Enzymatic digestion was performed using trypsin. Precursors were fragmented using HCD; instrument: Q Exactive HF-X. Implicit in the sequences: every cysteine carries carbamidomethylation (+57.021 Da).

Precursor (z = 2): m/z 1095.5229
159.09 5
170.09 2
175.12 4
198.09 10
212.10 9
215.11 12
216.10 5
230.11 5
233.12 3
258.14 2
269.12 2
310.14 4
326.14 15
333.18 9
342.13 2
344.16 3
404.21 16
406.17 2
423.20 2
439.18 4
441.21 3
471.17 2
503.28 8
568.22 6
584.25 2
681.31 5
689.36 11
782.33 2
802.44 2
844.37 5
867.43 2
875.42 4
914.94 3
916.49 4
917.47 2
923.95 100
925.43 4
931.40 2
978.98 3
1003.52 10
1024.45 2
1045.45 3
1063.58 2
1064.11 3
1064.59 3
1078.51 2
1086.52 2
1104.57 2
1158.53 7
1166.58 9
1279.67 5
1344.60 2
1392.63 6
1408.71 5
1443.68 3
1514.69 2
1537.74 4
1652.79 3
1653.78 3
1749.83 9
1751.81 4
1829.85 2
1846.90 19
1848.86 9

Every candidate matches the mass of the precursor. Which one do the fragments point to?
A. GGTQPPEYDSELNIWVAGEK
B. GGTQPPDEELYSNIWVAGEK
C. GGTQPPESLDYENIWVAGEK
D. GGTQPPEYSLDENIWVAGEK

Answer: B
Looking at matched b and y ions, we get 14 for A, 21 for B, 15 for C and 14 for D.

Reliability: 99%
Annotation:
imm W 159.09
b3-H2O 198.09
int(TQ-H2O) 212.10
b3 216.10
int(TQ) 230.11
y2-H2O 258.14
int(PPD) 310.14
b4-H2O 326.14
y3 333.18
int(PDE) 342.13
b4 344.16
y4 404.21
b5-H2O 423.20
int(PPDE) 439.18
b5 441.21
int(PDEE) 471.17
y5 503.28
int(PPDEE) 568.22
int(PPDEEL) 681.31
y6 689.36
b8 782.33
y7 802.44
y15 2+ 875.42
y16-H2O 2+ 914.94
y8 916.49
y16 2+ 923.95
y17-H2O 2+ 978.98
y9 1003.52
b10 1024.45
prec-H2O 2+ 1086.52
y10 1166.58
y11 1279.67
y12 1408.71
y13 1537.74
y14 1652.79
y14 13C 1653.78
y15 1749.83
y16-NH3 1829.85
y16 1846.90